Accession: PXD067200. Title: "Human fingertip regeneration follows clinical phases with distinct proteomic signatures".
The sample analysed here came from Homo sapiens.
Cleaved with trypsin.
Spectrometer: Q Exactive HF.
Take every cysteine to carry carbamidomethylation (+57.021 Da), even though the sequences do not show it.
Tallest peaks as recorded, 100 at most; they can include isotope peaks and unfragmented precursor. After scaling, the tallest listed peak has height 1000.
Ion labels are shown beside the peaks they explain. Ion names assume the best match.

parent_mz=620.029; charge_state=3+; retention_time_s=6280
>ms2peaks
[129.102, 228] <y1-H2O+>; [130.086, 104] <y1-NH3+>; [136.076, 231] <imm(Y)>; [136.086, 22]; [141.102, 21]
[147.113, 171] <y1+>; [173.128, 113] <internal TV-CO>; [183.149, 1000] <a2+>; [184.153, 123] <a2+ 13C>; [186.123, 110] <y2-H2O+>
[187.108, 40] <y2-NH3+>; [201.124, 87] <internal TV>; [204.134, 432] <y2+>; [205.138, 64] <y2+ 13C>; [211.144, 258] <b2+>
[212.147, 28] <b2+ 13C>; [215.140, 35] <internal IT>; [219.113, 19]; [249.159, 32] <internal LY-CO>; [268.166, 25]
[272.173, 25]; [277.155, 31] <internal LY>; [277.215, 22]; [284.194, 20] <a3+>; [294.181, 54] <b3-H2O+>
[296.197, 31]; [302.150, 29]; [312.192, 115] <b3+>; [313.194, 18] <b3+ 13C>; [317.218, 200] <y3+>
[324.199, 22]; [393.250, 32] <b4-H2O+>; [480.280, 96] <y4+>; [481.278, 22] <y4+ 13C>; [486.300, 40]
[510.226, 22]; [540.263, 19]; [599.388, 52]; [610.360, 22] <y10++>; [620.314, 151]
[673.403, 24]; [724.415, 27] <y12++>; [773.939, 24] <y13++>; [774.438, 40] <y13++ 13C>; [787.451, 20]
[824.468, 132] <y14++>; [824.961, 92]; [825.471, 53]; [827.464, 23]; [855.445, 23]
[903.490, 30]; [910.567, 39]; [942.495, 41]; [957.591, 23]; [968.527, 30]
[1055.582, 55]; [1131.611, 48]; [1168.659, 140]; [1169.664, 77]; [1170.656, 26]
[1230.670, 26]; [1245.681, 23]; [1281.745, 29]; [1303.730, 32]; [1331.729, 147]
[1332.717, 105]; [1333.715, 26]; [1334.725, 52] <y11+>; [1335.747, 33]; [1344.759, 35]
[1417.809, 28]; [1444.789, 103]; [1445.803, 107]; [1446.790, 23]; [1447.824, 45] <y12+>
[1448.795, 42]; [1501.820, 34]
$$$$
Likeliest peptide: PITVIDEIRDLLYIGK
Match probability: 99%
Lower-ranked matches: none
Mods: none | Molecular formula: C86H144N20O25 | Theoretical neutral mass: 1857.0612 Da | Bonds covered: 9 of 15 | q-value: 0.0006 | Observed mass: 1857.065 Da | Specificity: one end was not made by the enzyme